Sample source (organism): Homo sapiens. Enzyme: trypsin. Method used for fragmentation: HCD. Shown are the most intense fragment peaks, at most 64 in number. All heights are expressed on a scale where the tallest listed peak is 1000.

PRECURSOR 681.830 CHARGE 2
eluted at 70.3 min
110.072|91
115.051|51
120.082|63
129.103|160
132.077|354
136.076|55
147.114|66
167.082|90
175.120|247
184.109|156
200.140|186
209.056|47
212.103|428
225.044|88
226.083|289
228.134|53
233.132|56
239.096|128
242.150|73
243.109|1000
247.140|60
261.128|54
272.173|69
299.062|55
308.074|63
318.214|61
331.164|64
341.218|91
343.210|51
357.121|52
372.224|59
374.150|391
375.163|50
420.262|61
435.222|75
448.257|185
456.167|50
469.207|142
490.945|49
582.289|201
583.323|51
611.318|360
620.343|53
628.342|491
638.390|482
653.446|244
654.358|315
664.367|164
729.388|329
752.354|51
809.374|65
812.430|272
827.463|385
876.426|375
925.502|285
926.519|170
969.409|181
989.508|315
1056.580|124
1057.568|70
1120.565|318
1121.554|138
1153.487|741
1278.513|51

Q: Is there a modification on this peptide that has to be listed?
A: Yes, namely oxidation on M5.

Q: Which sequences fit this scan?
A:
1. NQMLM[Oxidation]TPTSAPR: 99%

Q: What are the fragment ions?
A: 175.120 (y1), 226.083 (b2-NH3), 243.109 (b2), 272.173 (y2), 343.210 (y3), 357.121 (b3-NH3), 374.150 (b3), 611.318 (y6-NH3), 628.342 (y6), 729.388 (y7), 812.430 (y8-CH4SO), 876.426 (y8), 989.508 (y9)

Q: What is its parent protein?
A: Inner centromere protein (INCENP, Q9NQS7), residues 502 to 513.

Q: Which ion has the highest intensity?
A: m/z 243.109 represents b2, namely the first 2 residues (NQ), charge 1+.

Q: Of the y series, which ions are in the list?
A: y1, y2, y3, y6, y7, y8 and y9.

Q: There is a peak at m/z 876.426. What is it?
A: m/z 876.426 corresponds to y8, i.e. the last 8 residues (MTPTSAPR), charge 1+.